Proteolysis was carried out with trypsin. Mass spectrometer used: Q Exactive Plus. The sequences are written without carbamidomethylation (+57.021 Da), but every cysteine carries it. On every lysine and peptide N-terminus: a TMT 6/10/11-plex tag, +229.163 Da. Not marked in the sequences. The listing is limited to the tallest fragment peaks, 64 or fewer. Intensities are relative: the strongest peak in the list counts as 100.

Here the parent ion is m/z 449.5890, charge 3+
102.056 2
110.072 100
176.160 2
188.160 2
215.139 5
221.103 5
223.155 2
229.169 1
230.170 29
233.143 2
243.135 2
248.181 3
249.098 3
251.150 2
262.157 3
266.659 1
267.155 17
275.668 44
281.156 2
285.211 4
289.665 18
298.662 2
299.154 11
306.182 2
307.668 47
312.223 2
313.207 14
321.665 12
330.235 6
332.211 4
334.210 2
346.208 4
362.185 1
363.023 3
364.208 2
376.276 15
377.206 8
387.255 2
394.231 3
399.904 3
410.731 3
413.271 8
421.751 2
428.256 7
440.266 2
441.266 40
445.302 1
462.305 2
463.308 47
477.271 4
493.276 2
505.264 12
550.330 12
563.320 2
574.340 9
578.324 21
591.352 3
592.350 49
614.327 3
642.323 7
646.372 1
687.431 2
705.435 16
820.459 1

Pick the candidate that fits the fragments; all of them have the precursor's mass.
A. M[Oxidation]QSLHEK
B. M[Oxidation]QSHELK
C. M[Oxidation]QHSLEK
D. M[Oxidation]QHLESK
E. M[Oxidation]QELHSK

D, which is M[Oxidation]QHLESK. A count of matched b and y ions gives 4 for A, 4 for B, 7 for C, 9 for D and 5 for E.

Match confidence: 99%
What each peak is: 110.072 = immonium H, 592.350 = y3, 463.308 = y2, 441.266 = b2-CH4SO, 230.170 = intact tag, 578.324 = b3-CH4SO, 705.435 = y4, 376.276 = y1, 505.264 = b2, 321.665 = b3++, 574.340 = y3-H2O, 377.206 = b1, 642.323 = b3, 428.256 = prec-CH4SO+++, 215.139 = int. LE-CO, 477.271 = a2, 614.327 = a3, 243.135 = int. LE, 421.751 = y5++, 251.150 = int. HL, 223.155 = y2-H2O++, 102.056 = immonium E, 445.302 = y2-H2O